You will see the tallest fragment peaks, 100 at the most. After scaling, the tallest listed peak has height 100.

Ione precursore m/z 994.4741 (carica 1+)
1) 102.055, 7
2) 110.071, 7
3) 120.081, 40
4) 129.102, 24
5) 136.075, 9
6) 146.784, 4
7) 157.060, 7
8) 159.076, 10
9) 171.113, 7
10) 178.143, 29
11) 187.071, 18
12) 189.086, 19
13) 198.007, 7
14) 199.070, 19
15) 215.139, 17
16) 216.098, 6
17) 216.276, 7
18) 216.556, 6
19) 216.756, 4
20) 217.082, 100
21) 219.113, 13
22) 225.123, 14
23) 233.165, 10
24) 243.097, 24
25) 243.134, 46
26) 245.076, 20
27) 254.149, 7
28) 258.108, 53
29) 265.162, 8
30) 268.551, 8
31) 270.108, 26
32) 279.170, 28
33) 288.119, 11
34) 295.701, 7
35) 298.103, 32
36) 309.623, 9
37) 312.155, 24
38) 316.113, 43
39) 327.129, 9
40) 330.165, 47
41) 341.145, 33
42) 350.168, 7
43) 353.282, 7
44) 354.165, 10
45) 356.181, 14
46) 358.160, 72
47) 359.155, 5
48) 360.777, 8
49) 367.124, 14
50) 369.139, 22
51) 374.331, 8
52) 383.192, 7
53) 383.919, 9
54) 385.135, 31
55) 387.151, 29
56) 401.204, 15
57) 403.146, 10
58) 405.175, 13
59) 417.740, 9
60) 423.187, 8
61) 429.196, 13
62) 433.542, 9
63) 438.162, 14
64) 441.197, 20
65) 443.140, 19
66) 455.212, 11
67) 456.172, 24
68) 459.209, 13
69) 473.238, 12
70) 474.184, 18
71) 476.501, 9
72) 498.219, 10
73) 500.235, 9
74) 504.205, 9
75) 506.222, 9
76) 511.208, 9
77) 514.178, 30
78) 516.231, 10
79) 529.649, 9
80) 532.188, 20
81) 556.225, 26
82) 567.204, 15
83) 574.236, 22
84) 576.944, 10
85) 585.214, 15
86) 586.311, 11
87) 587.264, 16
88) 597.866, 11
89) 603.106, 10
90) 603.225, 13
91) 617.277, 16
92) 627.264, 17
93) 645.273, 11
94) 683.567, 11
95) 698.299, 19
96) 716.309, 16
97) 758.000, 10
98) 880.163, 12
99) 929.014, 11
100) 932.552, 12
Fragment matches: y2 = 279.170 | b2 = 217.082 | b3 = 330.165 | b4 = 459.209 | b5 = 574.236 | b6 = 645.273 | b7 = 716.309 | b4-H2O = 441.197 | b5-H2O = 556.225 | b6-H2O = 627.264 | b7-H2O = 698.299 | a2 = 189.086 | a6 = 617.277 | int. DAA = 258.108 | int. EDA-H2O = 298.103 | int. EDA = 316.113 | int. IED = 358.160 | int. EDAA = 387.151 | int. DAAF = 405.175 | int. IEDA = 429.196 | imm(E) = 102.055 | imm(F) = 120.081
Call: SEIEDAAFL - secure
PTMs: none; Cleavages seen: 6 of 8; Precursor neutral mass: 993.467 Da; Order not fixed by the main ion series: S1-E2, F8-L9

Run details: The sample is from Homo sapiens. Sample details: strain: C8166; material: T cell line cells; treatment: uninfected; extract: HLA class I-bound peptides (W6/32 immunoprecipitation). The experiment did not involve protease digestion of the sample. Mass spectrometer used: Orbitrap Fusion Lumos.